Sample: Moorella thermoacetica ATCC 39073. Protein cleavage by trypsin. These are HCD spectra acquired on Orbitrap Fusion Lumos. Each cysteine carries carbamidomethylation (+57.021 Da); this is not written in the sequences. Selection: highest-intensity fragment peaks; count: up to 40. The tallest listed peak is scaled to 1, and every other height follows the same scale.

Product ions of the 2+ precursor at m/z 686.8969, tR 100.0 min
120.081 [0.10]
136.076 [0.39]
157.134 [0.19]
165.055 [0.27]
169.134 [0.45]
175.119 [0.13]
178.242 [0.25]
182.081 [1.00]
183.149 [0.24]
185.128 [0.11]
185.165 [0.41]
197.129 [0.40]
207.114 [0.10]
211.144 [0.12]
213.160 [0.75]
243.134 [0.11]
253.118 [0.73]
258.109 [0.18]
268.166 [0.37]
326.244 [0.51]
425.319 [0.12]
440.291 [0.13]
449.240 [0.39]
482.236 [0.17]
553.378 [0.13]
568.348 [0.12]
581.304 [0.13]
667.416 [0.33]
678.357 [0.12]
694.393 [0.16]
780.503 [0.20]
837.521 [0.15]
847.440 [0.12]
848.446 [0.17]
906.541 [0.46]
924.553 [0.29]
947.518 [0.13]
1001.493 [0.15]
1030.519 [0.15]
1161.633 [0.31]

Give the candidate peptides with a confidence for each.
VLIVGAGGLGSPVAY
Match probability: 99%

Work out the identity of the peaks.
136.08 is imm. Y, 169.13 is PV-CO internal, 182.08 is y1, 185.17 is a2, 197.13 is PV internal, 213.16 is b2, 253.12 is y2, 268.17 is PVA internal, 326.24 is b3, 449.24 is y4, 667.42 is b8, 780.50 is b9, 837.52 is b10, 906.54 is b11-H2O, 924.55 is b11

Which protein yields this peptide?
UBA/THIF-type NAD/FAD binding fold protein (Moth_1970, Q2RH21), residues 33 to 47 (other genes whose proteins hold it: 1).

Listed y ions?
y1, y2 and y4.

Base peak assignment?
The signal at m/z 182.081 is annotated y1: the last residue (Y), charge 1+.

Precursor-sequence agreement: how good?
By calculation the m/z is 686.8954, which means an error of +2.2 ppm.